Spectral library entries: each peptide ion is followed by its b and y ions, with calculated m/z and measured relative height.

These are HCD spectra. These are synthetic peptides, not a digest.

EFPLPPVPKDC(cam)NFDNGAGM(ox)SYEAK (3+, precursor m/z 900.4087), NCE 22
277.118	126	b2
374.171	199	b3
487.255	131	b4
780.429	31	b7
801.345	66	y7
872.382	66	y8
929.403	50	y9
960.399	34	y17^2
1043.446	41	y10
1058.459	112	y19^2
1106.985	999	y20^2
1158.473	37	y11
1163.528	48	y21^2
1212.054	147	y22^2

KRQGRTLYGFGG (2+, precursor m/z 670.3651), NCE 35
133.061	683	y2
280.129	898	y3
285.203	728	b2
337.151	271	y4
364.220	168	b6^2
413.262	115	b3
420.762	302	b7^2
470.283	97	b4
500.214	264	y5
502.293	306	b8^2
530.804	450	b9^2
604.338	225	b10^2
606.318	999	y11^2
613.298	41	y6
626.385	152	b5
632.849	370	b11^2
870.447	46	y8
927.468	377	y9
1055.527	945	y10

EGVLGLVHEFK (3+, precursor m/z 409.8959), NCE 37
147.113	401	y1
187.071	175	b2
280.645	383	y4^2
286.140	24	b3
294.181	512	y2
330.179	258	y5^2
386.721	68	y6^2
415.232	243	y7^2
423.224	366	y3
471.774	34	y8^2
560.283	999	y4
659.351	578	y5
772.435	79	y6
829.457	397	y7
942.541	21	y8

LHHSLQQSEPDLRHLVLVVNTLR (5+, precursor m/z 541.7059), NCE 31
175.119	116	y1
195.129	8	y3^2
251.150	275	b2
252.150	42	y4^2
288.203	75	y2
294.666	25	b5^2
301.685	71	y5^2
351.219	18	y6^2
358.696	113	b6^2
388.209	85	b3
389.251	209	y3
407.761	8	y7^2
422.725	148	b7^2
466.241	106	b8^2
475.241	54	b4
478.309	8	y12^3
503.294	999	y4
530.762	230	b9^2
549.002	16	y14^3
560.285	346	b14^3
588.325	72	b5
597.980	477	b15^3
602.362	863	y5
631.003	457	b16^3
636.802	26	b11^2
668.697	184	b17^3
701.430	283	y6
701.720	19	b18^3
716.384	50	b6
716.959	25	y12^2
771.395	92	b13^2
814.515	160	y7
839.924	231	b14^2
844.442	22	b7
896.466	79	b15^2
946.000	83	b16^2
1002.542	54	b17^2
1060.517	46	b9
1272.597	11	b11

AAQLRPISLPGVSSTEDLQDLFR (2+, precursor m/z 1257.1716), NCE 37
143.081	69	b2
175.119	484	y1
271.140	437	b3
322.187	124	y2
384.224	97	b4
435.271	974	y3
540.325	426	b5
550.298	102	y4
678.357	58	y5
750.462	73	b7
791.441	999	y6
837.494	110	b8
906.468	171	y7
950.578	320	b9
1065.563	45	y19^2
1104.652	65	b11
1203.721	95	b12
1290.753	57	b13
1310.622	67	y11
1563.765	372	y14
1607.875	65	b16
1676.849	54	y15
1722.902	469	b17
1974.018	216	y18

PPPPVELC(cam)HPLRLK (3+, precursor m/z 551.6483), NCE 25
147.113	15	y1
195.113	157	b2
260.197	7	y2
313.721	81	y5^2
382.250	41	y6^2
416.298	8	y3
462.266	14	y7^2
488.287	8	b5
514.255	147	b9^2
518.808	64	y8^2
529.382	8	y4
583.329	7	y9^2
617.329	44	b6
619.324	6	b11^2
626.435	263	y5
632.863	12	y10^2
681.390	165	y11^2
729.916	999	y12^2
730.413	708	b7
753.916	8	b13^2
763.494	29	y6
778.443	336	y13^2
890.444	66	b8
923.524	10	y7
1027.503	18	b9
1361.772	3	y11

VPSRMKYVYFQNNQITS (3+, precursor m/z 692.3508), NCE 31
106.050	149	y1
197.128	93	b2
207.098	999	y2
284.160	43	b3
320.182	32	y3
350.202	13	b6^2
431.734	162	b7^2
440.262	36	b4
481.268	146	b8^2
562.800	145	b9^2
571.302	77	b5
636.334	163	b10^2
699.397	109	b6
700.363	236	b11^2
757.385	252	b12^2
814.406	332	b13^2
862.460	128	b7
878.435	569	b14^2
934.977	99	b15^2
961.529	144	b8
1124.592	94	b9
1271.661	59	b10
1399.719	24	b11

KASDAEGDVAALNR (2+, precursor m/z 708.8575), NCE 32
175.119	160	y1
200.139	273	b2
287.171	121	b3
289.162	111	y2
402.198	331	b4
402.246	98	y3
473.235	68	b5
544.320	323	y5
602.278	228	b6
643.389	681	y6
659.299	32	b7
758.416	173	y7
774.326	205	b8
815.437	999	y8
873.395	82	b9
944.480	679	y9
1015.517	833	y10
1128.553	42	b12
1130.544	309	y11
1217.576	997	y12
1242.596	26	b13
1288.613	713	y13

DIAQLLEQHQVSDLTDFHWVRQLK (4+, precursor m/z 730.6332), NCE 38
147.113	130	y1
229.118	999	b2
260.197	65	y2
300.155	209	b3
388.255	31	y3
415.256	20	y6^2
428.214	128	b4
483.785	256	y7^2
541.298	62	b5
544.357	226	y4
557.319	361	y8^2
614.833	55	y9^2
643.425	279	y5
665.357	71	y10^2
670.350	114	y16^3
721.899	134	y11^2
779.412	25	y12^2
793.745	82	y19^3
822.928	156	y13^2
829.504	546	y6
831.440	80	y20^3
872.462	183	y14^2
897.805	30	y22^3
936.492	148	y15^2
966.563	201	y7
1005.021	191	y16^2
1069.051	50	y17^2
1113.632	152	y8
1133.572	54	y18^2
1190.114	50	y19^2
1228.659	77	y9
1329.706	102	y10
1442.790	56	y11
1644.849	55	y13
1743.918	40	y14

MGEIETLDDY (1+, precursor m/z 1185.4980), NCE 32
182.081	81	y1
189.069	202	b2
297.108	80	y2
318.112	999	b3
412.135	42	y3
431.196	219	b4
525.219	22	y4
560.238	69	b5
626.267	29	y5
661.286	69	b6
755.309	6	y6
774.370	14	b7
889.397	4	b8
1004.424	4	b9